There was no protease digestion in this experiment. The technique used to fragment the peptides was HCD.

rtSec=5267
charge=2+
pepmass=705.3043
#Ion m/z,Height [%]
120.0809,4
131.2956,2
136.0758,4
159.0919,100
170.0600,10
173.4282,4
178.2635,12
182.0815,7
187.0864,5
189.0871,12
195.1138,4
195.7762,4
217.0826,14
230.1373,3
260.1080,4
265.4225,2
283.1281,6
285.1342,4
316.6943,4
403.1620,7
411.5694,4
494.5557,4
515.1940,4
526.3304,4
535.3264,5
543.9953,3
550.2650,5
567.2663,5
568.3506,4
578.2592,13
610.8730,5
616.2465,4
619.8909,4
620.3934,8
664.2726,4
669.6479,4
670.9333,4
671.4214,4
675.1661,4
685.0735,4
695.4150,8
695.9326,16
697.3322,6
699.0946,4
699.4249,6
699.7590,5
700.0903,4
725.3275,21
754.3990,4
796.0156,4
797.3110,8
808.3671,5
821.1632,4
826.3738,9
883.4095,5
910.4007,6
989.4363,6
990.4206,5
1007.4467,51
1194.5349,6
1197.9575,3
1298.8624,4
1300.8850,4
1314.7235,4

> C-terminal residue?
Residue: tyrosine (Y).

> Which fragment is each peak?
- 120.0809: immonium F
- 136.0758: immonium Y
- 159.0919: immonium W
- 182.0815: y1
- 189.0871: a2
- 217.0826: b2
- 283.1281: y2
- 285.1342: int. HF
- 403.1620: b3
- 578.2592: int. PIDDH
- 664.2726: y5-H2O
- 725.3275: int. PIDDHF
- 797.3110: y6
- 910.4007: y7
- 989.4363: y8-H2O
- 1007.4467: y8

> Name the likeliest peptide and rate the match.
1. SEWPIDDHFTY (firm, 99%)